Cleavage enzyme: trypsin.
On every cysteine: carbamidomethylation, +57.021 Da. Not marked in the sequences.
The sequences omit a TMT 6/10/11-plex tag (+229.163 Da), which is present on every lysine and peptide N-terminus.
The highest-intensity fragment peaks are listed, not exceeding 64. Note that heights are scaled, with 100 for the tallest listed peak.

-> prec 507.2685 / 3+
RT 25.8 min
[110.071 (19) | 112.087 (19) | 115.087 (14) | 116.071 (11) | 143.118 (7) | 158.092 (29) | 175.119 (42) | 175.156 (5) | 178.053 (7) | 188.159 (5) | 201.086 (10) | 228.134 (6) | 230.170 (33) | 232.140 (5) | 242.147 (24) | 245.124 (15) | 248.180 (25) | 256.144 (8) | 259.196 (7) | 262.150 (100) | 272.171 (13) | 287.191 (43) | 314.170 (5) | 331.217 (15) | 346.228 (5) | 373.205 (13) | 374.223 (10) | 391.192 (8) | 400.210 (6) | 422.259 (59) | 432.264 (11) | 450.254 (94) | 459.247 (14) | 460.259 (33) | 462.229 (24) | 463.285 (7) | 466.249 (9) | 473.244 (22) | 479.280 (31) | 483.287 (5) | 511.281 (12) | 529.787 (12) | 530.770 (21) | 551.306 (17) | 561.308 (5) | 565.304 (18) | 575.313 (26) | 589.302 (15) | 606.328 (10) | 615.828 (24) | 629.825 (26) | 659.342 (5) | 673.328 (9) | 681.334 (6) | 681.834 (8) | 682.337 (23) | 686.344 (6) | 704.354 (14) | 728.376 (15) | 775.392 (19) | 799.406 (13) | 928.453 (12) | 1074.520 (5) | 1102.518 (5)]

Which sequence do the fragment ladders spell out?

Precursor m/z = 507.2685, charge = 3+, neutral mass = 1518.784 Da.

For the y series, read from the C-terminus and start from water plus a proton (19.018):
y1 175.119: +156.101 = R
y2 262.150: +87.031 = S
y3 391.192: +129.042 = E
y4 462.229: +71.037 = A
y5 575.313: +113.084 = L/I
y6 704.354: +129.041 = E
y7 775.392: +71.038 = A
From the last y ion to the intact peptide (MH+): 744.40 = a gap of unknown composition

b ions: N-terminus first, starting mass one proton (1.007):
b1 331.217: +330.210 = T with the terminal +229.16
b2 460.259: +129.042 = E
b3 589.302: +129.043 = E

From b 589.302, y 775.392 and the neutral mass: 156.10 = R

Record: peptide TEERAELAESR, matched; mass 1518.784 Da, calculated. These steps cannot tell L from I.

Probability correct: 99%
What each peak is: {"immonium R-NH3": 112.09, "y1-NH3": 158.09, "y1": 175.12, "internal AE": 201.09, "whole tag": 230.17, "y2-NH3": 245.12, "y2": 262.15, "internal AEL": 314.17, "b1": 331.22, "b4²⁺": 373.21, "y3": 391.19, "b5-NH3²⁺": 400.21, "a2": 432.26, "b2": 460.26, "y4": 462.23, "y8²⁺": 466.25, "b6²⁺": 473.24, "b7²⁺": 529.79, "y9²⁺": 530.77, "a3": 561.31, "b8²⁺": 565.30, "y5": 575.31, "b3": 589.30, "b9²⁺": 629.83, "y6-H2O": 686.34, "y6": 704.35, "b4-NH3": 728.38, "y7": 775.39, "b5-NH3": 799.41, "b6-NH3": 928.45}